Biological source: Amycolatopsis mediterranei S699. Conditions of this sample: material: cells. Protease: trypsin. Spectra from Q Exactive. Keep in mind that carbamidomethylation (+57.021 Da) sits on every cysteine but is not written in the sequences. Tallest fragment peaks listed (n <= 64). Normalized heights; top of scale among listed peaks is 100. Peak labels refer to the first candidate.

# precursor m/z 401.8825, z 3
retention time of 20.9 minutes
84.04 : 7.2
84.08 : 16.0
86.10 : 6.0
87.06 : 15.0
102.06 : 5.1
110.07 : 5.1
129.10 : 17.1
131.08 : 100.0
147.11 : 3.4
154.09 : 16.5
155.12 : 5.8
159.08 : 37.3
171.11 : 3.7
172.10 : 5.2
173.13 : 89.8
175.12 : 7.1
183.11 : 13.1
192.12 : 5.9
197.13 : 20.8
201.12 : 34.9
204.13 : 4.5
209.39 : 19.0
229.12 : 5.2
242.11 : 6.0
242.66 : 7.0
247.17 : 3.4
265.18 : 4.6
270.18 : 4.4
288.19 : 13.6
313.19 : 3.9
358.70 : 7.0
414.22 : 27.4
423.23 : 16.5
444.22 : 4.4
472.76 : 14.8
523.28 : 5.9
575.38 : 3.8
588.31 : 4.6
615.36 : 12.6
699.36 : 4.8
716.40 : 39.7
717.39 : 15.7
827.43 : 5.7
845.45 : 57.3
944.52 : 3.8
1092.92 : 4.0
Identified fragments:
m/z 147.11: y1
m/z 204.13: y2
m/z 615.36: y6
m/z 716.40: y7
m/z 358.70: y7++
m/z 845.45: y8
m/z 423.23: y8++
m/z 944.52: y9
m/z 472.76: y9++
m/z 523.28: y10++
m/z 159.08: b2
m/z 129.10: y1-H2O
m/z 827.43: y8-H2O
m/z 414.22: y8-H2O++
m/z 242.11: b3-H2O
m/z 131.08: a2
m/z 173.13: int. TV-CO
m/z 183.11: int. TV-H2O
m/z 201.12: int. TV
m/z 229.12: int. VE
m/z 444.22: int. ETGR
m/z 84.04: imm. E-H2O
m/z 84.08: imm. K-NH3
m/z 102.06: imm. E
ID: SATVETGRPTGK
Conf.: 0.99
Molecular formula: C49H86N16O19 | Theoretical neutral mass: 1202.6255 Da | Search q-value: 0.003 | Neutral mass: 1202.626 Da